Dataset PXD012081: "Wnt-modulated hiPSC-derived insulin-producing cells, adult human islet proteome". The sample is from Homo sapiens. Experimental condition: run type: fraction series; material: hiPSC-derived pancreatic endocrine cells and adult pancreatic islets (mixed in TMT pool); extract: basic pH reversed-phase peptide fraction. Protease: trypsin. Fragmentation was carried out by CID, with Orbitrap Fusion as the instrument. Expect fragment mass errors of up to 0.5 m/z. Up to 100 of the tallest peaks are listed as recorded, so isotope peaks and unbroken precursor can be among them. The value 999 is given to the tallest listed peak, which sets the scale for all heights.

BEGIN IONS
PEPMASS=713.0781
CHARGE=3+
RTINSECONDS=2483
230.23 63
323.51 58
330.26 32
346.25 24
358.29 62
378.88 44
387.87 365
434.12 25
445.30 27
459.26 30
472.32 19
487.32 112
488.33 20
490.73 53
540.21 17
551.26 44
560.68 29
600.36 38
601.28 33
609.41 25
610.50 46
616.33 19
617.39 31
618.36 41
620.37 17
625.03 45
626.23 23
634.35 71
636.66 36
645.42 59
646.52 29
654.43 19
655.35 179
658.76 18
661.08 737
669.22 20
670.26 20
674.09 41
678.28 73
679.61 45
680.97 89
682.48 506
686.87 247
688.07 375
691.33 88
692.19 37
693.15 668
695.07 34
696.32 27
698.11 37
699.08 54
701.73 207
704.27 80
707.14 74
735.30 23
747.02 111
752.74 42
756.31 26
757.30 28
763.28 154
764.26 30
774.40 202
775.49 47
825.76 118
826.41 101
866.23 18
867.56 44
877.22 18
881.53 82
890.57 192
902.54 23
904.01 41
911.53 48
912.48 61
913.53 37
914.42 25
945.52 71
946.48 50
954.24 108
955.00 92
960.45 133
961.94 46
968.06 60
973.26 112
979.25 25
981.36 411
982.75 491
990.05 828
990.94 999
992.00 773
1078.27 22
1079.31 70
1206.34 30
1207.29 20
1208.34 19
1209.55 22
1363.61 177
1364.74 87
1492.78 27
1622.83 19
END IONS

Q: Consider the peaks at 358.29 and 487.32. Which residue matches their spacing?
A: Between the peaks lies a gap of 129.03, matching glutamate (E), for which the residue mass is 129.04.

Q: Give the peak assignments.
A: a1 330.26 | b1 358.29 | y4++ 387.87 | y5++ 445.30 | b2 487.32 | b2 iso1 488.33 | b5++ 560.68 | b6++ 625.03 | b3 634.35 | y3 645.42 | y3 iso1 646.52 | b10+++ 655.35 | b7++ 682.48 | y7++ 688.07 | b8++ 747.02 | y4-H2O 756.31 | b4 763.28 | b4 iso1 764.26 | y4 774.40 | y4 iso1 775.49 | y9++ 825.76 | y10-H2O++ 881.53 | y10++ 890.57 | b10-H2O++ 973.26 | b7 1363.61 | b7 iso1 1364.74 | b8 1492.78

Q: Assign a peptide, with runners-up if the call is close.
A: [TMT6plex]-QEFEK[TMT6plex]QDELK[TMT6plex]R (very strong, 99%)

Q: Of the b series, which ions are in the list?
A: b1, b2, b3, b4, b5, b6, b7, b8 and b10.

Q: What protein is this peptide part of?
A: Cullin-associated NEDD8-dissociated protein 2 (CAND2, O75155), residues 1169 to 1179; it is shared, with other genes numbering 1.

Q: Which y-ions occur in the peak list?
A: y3, y4, y5, y7, y9 and y10.

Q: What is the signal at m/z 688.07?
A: The identity of the m/z 688.07 peak is y7++: the last 7 residues (KQDELKR), charge 2+.